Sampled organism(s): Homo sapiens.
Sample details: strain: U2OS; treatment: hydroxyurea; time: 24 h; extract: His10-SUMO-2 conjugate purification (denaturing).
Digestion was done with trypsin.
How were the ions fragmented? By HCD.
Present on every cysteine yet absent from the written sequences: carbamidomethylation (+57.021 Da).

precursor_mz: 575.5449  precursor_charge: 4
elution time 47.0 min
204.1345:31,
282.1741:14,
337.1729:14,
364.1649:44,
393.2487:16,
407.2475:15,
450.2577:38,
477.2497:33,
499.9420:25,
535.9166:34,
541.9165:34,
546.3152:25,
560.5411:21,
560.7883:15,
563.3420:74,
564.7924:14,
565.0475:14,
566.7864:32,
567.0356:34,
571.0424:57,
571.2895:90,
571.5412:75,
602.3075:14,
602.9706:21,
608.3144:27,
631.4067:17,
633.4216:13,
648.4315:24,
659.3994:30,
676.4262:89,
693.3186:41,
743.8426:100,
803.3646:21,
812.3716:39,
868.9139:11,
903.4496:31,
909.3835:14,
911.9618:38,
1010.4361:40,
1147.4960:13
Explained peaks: {"204.1345": "y2", "364.1649": "y3", "477.2497": "y4", "693.3186": "y12^2", "743.8426": "y13^2", "812.3716": "y14^2", "541.9165": "y14^3", "868.9139": "y15^2", "337.1729": "b2", "450.2577": "b3", "563.3420": "b4", "282.1741": "b4^2", "676.4262": "b5", "407.2475": "b6^2", "911.9618": "b15^2", "608.3144": "b15^3", "803.3646": "y14-18^2", "546.3152": "b4-17", "659.3994": "b5-17", "903.4496": "b15-17^2", "648.4315": "a5", "571.0424": "prec-18^4", "571.2895": "prec-17^4", "571.5412": "prec-17^4 M+1"}
What it could be:
#1 [+43.0058]-RHLLIHTGVRSFSCDICGK - firm
Chemical formula: C97H159N33O28S2; Precursor mass error: +1.4 ppm; Share of listed intensity explained: 75%; Cleavages seen: 9 of 18; Organism: Homo sapiens; Neutral mass: 2298.150 Da; Order not shown by the fragments: R1-H2, G8-D15, G18-K19